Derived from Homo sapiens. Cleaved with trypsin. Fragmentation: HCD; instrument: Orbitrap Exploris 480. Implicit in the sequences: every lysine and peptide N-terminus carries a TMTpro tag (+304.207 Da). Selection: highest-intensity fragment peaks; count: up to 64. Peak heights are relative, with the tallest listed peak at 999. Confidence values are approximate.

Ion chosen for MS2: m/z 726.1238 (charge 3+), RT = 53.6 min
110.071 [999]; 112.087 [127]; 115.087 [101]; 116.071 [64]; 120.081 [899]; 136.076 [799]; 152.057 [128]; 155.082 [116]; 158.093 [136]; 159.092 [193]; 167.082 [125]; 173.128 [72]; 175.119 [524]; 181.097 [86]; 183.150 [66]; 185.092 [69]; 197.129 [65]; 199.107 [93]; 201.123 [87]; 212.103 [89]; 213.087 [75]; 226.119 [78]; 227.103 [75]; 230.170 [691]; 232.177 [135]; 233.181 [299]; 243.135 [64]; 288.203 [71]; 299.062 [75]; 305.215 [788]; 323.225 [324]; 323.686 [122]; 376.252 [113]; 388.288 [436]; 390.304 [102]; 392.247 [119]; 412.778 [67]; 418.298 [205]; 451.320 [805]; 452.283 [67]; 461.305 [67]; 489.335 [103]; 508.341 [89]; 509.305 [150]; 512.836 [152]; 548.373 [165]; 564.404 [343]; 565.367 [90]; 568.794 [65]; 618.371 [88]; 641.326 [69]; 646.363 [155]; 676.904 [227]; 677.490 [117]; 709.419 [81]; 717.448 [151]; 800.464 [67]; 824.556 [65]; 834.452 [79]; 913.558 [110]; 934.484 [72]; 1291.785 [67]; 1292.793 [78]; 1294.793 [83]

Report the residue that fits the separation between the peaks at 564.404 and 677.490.
Between the peaks lies a gap of 113.086, matching leucine or isoleucine (L/I), for which the residue mass is 113.084.

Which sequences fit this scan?
SKISVNDFIIK 0.99

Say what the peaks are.
Imm-F = 120.081; whole tag = 305.215; b1 = 392.247; b2^2 = 412.778; y1 = 451.320; b4^2 = 512.836; y2 = 564.404; b7^2 = 676.904; y3 = 677.490; b2 = 824.556